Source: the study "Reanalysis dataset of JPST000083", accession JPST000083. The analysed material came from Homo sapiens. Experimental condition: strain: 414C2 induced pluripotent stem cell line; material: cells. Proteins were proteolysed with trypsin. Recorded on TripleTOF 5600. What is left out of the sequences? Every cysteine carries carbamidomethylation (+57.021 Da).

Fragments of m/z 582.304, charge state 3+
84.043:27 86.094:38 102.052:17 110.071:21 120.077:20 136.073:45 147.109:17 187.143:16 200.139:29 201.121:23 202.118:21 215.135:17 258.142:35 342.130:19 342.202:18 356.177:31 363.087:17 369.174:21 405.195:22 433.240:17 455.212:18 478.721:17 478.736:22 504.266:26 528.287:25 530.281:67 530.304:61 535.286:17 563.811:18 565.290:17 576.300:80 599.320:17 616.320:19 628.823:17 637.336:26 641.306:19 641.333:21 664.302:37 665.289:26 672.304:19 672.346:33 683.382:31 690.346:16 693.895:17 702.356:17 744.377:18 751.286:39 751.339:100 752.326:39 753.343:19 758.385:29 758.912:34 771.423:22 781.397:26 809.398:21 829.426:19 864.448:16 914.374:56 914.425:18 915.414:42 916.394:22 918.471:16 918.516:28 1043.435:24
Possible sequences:
1. QTELFAHFIQPSAQK: 0.99
Mods: none; Chemical formula: C80H121N21O23; Share of listed intensity explained: 36%; Bond coverage: 7 of 14; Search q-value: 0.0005; Taxon: Homo sapiens; Precursor neutral mass: 1743.890 Da
Labelled peaks:
84.043  immonium E-H2O
86.094  immonium L/I
110.071  immonium H
202.118  a2
258.142  y2-NH3
342.130  b3-NH3
405.195  b7-H2O++
433.240  y4
455.212  b4-NH3
478.736  b8-H2O++
528.287  y9++
530.304  y5
535.286  b9-H2O++
563.811  y10++
576.300  prec-H2O+++
628.823  y11-NH3++
637.336  y11++
641.333  y6-NH3
672.346  b6-H2O
690.346  b6
771.423  y7
809.398  b7-H2O
918.516  y8